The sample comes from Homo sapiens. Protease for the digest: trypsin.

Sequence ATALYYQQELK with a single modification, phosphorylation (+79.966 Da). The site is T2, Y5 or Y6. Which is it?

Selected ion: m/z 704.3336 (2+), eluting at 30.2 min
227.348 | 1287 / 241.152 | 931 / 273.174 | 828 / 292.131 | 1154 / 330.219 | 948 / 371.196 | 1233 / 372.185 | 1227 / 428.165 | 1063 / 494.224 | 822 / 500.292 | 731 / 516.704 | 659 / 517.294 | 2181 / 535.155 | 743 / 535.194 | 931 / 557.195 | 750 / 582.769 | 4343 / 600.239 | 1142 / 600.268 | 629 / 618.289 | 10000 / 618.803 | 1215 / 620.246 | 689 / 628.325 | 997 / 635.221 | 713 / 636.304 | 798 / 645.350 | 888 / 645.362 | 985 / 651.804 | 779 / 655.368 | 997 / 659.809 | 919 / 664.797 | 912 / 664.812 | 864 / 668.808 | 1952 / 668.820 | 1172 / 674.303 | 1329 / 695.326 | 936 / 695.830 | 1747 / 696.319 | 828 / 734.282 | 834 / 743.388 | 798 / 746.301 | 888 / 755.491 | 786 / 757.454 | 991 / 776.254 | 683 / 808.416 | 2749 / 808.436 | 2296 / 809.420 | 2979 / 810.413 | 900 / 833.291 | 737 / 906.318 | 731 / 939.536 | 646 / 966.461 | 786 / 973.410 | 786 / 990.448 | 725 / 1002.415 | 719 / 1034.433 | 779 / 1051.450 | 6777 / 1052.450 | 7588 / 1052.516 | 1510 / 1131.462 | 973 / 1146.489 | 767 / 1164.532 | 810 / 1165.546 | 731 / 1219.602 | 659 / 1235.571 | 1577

The signal assigned to b5 at 600.239 and y6 at 808.416 is compatible with Y5 and not with Y6. Compatible with y8^2+ at 582.769, y9^2+ at 618.289 and y7 at 1051.450: Y5. Not compatible: T2. Y5 bears the modification, and the peptide is ATALY(+79.97)YQQELK.

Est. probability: 0.99
Assignments: y4 517.294 | y5 645.362 | y6 808.416 | y7 1051.450 | y8 1164.532 | y8^2+ 582.769 | y9 1235.571 | y9^2+ 618.289 | y10^2+ 668.808 | b5 600.239 | y5-NH3 628.325 | y7-NH3 1034.433 | y10-H2O^2+ 659.809 | precursor-H2O^2+ 695.326 | int. YQ 292.131 | int. Y(+79.97)YQ 535.155 | y7 iso1 1052.450